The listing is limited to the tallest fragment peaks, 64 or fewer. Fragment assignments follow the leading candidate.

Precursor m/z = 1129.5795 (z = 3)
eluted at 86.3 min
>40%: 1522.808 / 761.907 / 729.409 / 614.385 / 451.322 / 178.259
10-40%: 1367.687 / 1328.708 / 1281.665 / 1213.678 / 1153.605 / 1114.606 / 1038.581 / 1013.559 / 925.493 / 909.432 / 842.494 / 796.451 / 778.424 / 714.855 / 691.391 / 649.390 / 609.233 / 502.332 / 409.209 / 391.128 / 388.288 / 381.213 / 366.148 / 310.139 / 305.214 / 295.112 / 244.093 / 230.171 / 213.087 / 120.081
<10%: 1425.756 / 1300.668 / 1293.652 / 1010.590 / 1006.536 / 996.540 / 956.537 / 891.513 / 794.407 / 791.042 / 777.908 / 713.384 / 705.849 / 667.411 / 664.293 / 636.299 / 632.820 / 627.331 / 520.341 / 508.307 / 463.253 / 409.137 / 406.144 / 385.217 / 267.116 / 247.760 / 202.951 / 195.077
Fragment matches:
y1 +K[TMTpro]	451.32
y2 +Y	614.39
y3 +D	729.41
y4 +L	842.49
y5 +N	956.54
y6 +G	1013.56
y7 +T	1114.61
y8 +V	1213.68
y9 +D	1328.71
y10 +P	1425.76
y10++	713.38
y11 +P	1522.81
y11++	761.91
b3 +FSK[TMTpro]	667.41
b4 +E	796.45
b5 +E	925.49
b5++	463.25
b6 +I	1038.58
b7 +D	1153.61
b8 +Q	1281.67
b9++ +M[Oxidation]	714.86
y6-NH3	996.54
b8-NH3++	632.82
b9-H2O++	705.85
a6	1010.59
int PD	213.09
int DQ	244.09
int M[Oxidation]F-CO	267.12
int M[Oxidation]F	295.11
int PPD	310.14
int M[Oxidation]FA	366.15
int DQM[Oxidation]	391.13
int PPDV	409.21
int SK[TMTpro]-H2O	502.33
int SK[TMTpro]	520.34
int K[TMTpro]EE	691.39
int SK[TMTpro]EE	778.42
immonium F	120.08
cleaved tag	305.21
Top candidate: FSK[TMTpro]EEIDQM[Oxidation]FAAFPPDVTGNLDYK[TMTpro] [99%]
PTMs: a TMTpro tag on K3, oxidation on M9 and a TMTpro tag on K24 | Molecular formula: C142[13C]14H234N30[15N]4O47S | Calculated mass: 3385.7037 Da | Mass error: +3.8 ppm | From protein: Myosin regulatory light chain 2, ventricular/cardiac muscle isoform (Myl2, P51667) | Organism: Mus musculus | Order not shown by the fragments: F1-K3, F10-F13

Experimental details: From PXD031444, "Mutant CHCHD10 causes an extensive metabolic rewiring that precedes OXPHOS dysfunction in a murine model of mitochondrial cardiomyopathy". The sample was taken from Mus musculus. Conditions of this sample: material: heart. The protein sample was treated with trypsin for digestion. How were the spectra acquired? On Orbitrap Fusion Lumos, using HCD.